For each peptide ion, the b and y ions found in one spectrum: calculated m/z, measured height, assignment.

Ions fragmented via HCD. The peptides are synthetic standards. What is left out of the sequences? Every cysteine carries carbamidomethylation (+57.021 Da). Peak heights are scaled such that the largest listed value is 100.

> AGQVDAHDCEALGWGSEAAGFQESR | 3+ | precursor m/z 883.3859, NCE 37
129.066 8 b(2)
175.119 20 y(1)
257.124 26 b(3)
262.151 45 y(2)
356.193 3 b(4)
391.194 14 y(3)
397.693 1 y(7)^2
471.220 5 b(5)
519.252 21 y(4)
577.730 9 b(11)^2
662.783 2 b(13)^2
666.321 20 y(5)
679.316 14 b(7)
691.310 2 y(13)^2
723.342 100 y(6)
784.333 5 b(15)^2
794.379 86 y(7)
865.416 80 y(8)
954.373 11 b(9)
994.459 28 y(9)
1081.491 34 y(10)
1083.416 35 b(10)
1138.512 88 y(11)
1154.453 46 b(11)
1196.517 3 y(22)^2
1267.537 17 b(12)
1324.559 38 b(13)
1381.613 22 y(13)
1494.697 2 y(14)
1510.638 1 b(14)

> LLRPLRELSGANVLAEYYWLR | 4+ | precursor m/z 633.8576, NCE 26
175.119 6 y(1)
227.175 1 b(2)
288.203 5 y(2)
319.176 3 y(4)^2
400.708 3 y(5)^2
440.930 3 b(12)^3
473.953 3 b(13)^3
474.282 18 y(3)
511.647 2 b(14)^3
535.326 2 b(15)^3
578.340 1 b(16)^3
603.870 6 b(11)^2
637.346 26 y(4)
660.891 69 b(12)^2
710.425 100 b(13)^2
766.967 34 b(14)^2
800.409 24 y(5)
802.486 23 b(15)^2
867.007 32 b(16)^2
929.452 22 y(6)
948.539 7 b(17)^2
1000.489 38 y(7)
1030.070 2 b(18)^2
1113.573 4 y(8)

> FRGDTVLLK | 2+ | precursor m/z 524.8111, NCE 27
147.113 100 y(1)
260.197 59 y(2)
304.177 4 b(2)
338.674 6 b(6)^2
373.281 13 y(3)
395.216 13 b(7)^2
451.758 4 b(8)^2
472.349 1 y(4)
476.225 15 b(4)
573.397 11 y(5)
577.273 5 b(5)
676.341 38 b(6)
745.445 5 y(7)
789.425 77 b(7)
902.509 51 b(8)

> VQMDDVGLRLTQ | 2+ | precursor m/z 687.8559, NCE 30
147.076 18 y(1)
228.134 92 b(2)
248.124 10 y(2)
359.175 5 b(3)
361.208 2 y(3)
474.202 3 b(4)
507.755 2 b(9)^2
517.309 13 y(4)
564.298 1 b(10)^2
589.229 6 b(5)
614.821 1 b(11)^2
630.393 7 y(5)
638.322 3 y(11)^2
687.415 60 y(6)
786.483 24 y(7)
901.510 22 y(8)
1014.504 4 b(9)
1016.537 36 y(9)
1127.588 4 b(10)
1147.578 100 y(10)
1228.635 5 b(11)
1275.636 2 y(11)

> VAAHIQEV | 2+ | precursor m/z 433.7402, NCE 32
118.086 75 y(1)
171.113 30 b(2)
242.150 13 b(3)
247.129 4 y(2)
310.679 8 b(6)^2
375.187 6 y(3)
379.209 100 b(4)
488.271 4 y(4)
492.293 62 b(5)
620.352 54 b(6)
625.330 12 y(5)
696.367 13 y(6)
749.394 39 b(7)
767.405 31 y(7)

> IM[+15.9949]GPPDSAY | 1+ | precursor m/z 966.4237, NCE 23
261.127 2 b(2)
318.148 1 b(3)
415.201 2 b(4)
512.254 2 b(5)
552.230 3 y(5)
627.281 15 b(6)
649.283 36 y(6)
706.304 100 y(7)
714.313 20 b(7)
785.350 44 b(8)
853.340 8 y(8)

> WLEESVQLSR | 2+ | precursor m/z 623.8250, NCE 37
175.119 14 y(1)
262.151 9 y(2)
300.171 13 b(2)
375.235 10 y(3)
429.213 3 b(3)
503.294 16 y(4)
602.362 15 y(5)
689.394 38 y(6)
818.437 43 y(7)
947.479 100 y(8)
1060.563 38 y(9)

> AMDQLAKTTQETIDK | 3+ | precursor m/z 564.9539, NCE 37
147.113 55 y(1)
203.085 45 b(2)
262.140 100 y(2)
318.112 13 b(3)
375.224 27 y(3)
446.170 6 b(4)
476.271 42 y(4)
532.285 16 y(9)^2
559.254 6 b(5)
567.804 18 y(10)^2
605.314 28 y(5)
624.346 16 y(11)^2
630.292 3 b(6)
733.373 21 y(6)
745.888 21 y(13)^2
811.409 4 y(14)^2
834.420 55 y(7)
859.434 3 b(8)
935.468 87 y(8)
1063.563 40 y(9)
1134.600 36 y(10)
1247.684 9 y(11)

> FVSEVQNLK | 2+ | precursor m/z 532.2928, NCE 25
147.113 1 y(1)
247.144 36 b(2)
334.176 3 b(3)
374.240 3 y(3)
409.224 3 y(7)^2
458.759 2 y(8)^2
463.219 2 b(4)
502.298 5 y(4)
601.367 8 y(5)
730.409 6 y(6)
817.441 100 y(7)
916.510 4 y(8)

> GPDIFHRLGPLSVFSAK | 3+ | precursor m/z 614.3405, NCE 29
147.113 15 y(1)
155.081 12 b(2)
218.150 9 y(2)
270.108 47 b(3)
305.182 6 y(3)
383.193 9 b(4)
412.214 6 b(7)^2
424.747 6 y(8)^2
452.250 6 y(4)
468.756 6 b(8)^2
497.267 12 b(9)^2
530.261 3 b(5)
587.851 18 y(11)^2
602.335 6 b(11)^2
638.351 9 y(6)
645.851 6 b(12)^2
656.380 50 y(12)^2
667.320 6 b(6)
695.385 6 b(13)^2
729.914 100 y(13)^2
768.920 3 b(14)^2
786.456 32 y(14)^2
812.436 6 b(15)^2
843.970 44 y(15)^2
847.954 6 b(16)^2
848.488 15 y(8)
905.509 9 y(9)
993.526 3 b(9)
1018.593 3 y(10)

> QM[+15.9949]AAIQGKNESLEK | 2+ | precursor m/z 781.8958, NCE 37
147.113 41 y(1)
276.101 39 b(2)
276.155 32 y(2)
347.138 21 b(3)
389.239 12 y(3)
418.175 25 b(4)
476.271 48 y(4)
573.312 12 y(10)^2
605.314 14 y(5)
719.357 38 y(6)
847.452 12 y(7)
904.473 100 y(8)
1032.532 43 y(9)
1145.616 43 y(10)
1216.653 27 y(11)
1287.690 36 y(12)

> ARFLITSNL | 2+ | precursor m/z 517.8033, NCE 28
132.102 20 y(1)
228.146 3 b(2)
246.145 27 y(2)
301.195 2 b(5)^2
333.177 8 y(3)
351.719 17 b(6)^2
375.214 2 b(3)
395.235 2 b(7)^2
434.225 8 y(4)
452.256 1 b(8)^2
488.298 30 b(4)
547.309 2 y(5)
601.382 100 b(5)
702.430 48 b(6)
789.462 40 b(7)
903.505 51 b(8)

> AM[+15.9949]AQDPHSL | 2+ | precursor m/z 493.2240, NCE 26
219.080 43 b(2)
219.134 4 y(2)
290.117 16 b(3)
356.193 10 y(3)
384.161 2 b(7)^2
418.175 5 b(4)
427.677 3 b(8)^2
453.246 88 y(4)
457.705 14 y(8)^2
533.202 23 b(5)
568.273 14 y(5)
696.331 17 y(6)
767.368 100 y(7)
914.404 1 y(8)

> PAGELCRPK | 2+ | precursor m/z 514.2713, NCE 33
147.113 7 y(1)
169.097 46 b(2)
226.119 16 b(3)
244.166 10 y(2)
355.161 21 b(4)
392.692 4 b(7)^2
400.267 7 y(3)
430.226 16 y(7)^2
465.745 21 y(8)^2
468.245 7 b(5)
560.297 23 y(4)
673.381 32 y(5)
784.377 10 b(7)
802.424 15 y(6)
859.445 100 y(7)
930.483 77 y(8)